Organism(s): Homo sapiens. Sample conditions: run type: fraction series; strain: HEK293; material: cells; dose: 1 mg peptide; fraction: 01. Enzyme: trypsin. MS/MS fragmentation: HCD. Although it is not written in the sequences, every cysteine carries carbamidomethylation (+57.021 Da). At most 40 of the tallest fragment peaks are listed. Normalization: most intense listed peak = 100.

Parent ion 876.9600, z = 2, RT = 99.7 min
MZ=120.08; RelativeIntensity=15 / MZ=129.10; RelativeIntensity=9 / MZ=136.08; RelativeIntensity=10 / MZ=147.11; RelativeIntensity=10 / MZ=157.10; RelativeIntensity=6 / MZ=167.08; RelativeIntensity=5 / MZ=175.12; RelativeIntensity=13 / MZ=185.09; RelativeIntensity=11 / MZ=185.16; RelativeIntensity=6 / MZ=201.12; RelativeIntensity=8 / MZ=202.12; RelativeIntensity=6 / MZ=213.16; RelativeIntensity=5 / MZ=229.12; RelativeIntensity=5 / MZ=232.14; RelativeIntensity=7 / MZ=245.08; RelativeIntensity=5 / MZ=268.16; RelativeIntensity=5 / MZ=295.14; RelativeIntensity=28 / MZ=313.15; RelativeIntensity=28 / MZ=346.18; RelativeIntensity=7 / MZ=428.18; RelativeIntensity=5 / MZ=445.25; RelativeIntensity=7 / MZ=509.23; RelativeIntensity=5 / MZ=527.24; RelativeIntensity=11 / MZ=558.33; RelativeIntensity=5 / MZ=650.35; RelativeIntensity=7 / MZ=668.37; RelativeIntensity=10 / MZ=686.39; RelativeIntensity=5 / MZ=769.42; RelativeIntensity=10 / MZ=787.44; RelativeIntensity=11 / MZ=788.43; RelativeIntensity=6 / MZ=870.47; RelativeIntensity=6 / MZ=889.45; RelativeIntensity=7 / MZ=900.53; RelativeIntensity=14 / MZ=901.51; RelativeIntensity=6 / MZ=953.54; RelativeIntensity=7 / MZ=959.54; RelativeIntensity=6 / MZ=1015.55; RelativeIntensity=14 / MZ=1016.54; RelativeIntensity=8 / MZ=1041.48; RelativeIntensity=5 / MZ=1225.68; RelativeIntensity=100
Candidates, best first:
#1 VDPSQPIDLTQLVNGR at M+1 (90%)
Mods: none; Elemental formula: C75H126N22O26; Explained intensity: 73%; Bonds covered: 11 of 15; Source protein: Large ribosomal subunit protein uL15m (MRPL15, Q9P015); Protein's organism: Homo sapiens; Residues whose order the peaks leave open: V1-D2, P3-Q5, P6-I7
Interpreted peaks: 157.10 (internal PS-CO) | 167.08 (internal PS-H2O) | 175.12 (y1) | 185.09 (internal PS) | 185.16 (internal LV-CO) | 201.12 (internal ID-CO) | 213.16 (internal LV) | 229.12 (internal ID) | 232.14 (y2) | 295.14 (internal PSQ-H2O) | 313.15 (internal PSQ) | 346.18 (y3) | 428.18 (internal DPSQ) | 445.25 (y4) | 509.23 (b5-H2O) | 527.24 (b5) | 558.33 (y5) | 668.37 (y12-H2O²⁺) | 686.39 (y6) | 769.42 (y14²⁺) | 787.44 (y7) | 900.53 (y8) | 1015.55 (y9) | 1225.68 (y11)